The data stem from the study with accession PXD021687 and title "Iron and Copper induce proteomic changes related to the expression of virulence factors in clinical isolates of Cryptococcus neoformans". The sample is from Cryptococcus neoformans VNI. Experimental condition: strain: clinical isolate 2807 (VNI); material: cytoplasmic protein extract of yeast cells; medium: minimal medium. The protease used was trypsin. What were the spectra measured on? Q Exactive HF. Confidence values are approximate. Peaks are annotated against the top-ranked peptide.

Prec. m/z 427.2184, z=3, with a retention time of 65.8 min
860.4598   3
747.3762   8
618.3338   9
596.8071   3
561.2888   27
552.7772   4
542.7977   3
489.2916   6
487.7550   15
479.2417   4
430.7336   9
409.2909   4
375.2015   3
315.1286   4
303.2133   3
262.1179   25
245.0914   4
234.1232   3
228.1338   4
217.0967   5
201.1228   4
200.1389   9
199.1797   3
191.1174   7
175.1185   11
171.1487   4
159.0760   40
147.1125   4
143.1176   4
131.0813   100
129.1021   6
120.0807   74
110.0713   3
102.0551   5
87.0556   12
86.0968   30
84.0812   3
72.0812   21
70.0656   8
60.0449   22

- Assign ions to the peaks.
  131.0813 a2
120.0807 Imm-F
159.0760 b2
86.0968 Imm-L/I
561.2888 y8 2+
262.1179 FN internal
60.0449 a1
487.7550 y7 2+
87.0556 Imm-N
175.1185 y1
200.1389 NL-CO internal
430.7336 y6 2+
618.3338 y4
747.3762 y5
489.2916 y3
102.0551 Imm-E
552.7772 y8-NH3 2+
228.1338 NL internal
479.2417 y7-NH3 2+
596.8071 y9 2+
84.0812 Imm-K-NH3
234.1232 FN-CO internal
303.2133 y2
860.4598 y6
375.2015 FNL internal

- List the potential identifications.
  SAFNLEEWKR
Probability correct: 99%
Runners-up: none in contention

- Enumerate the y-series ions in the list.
  y1, y2, y3, y4, y5, y6, y7, y8 and y9.

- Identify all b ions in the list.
  b2.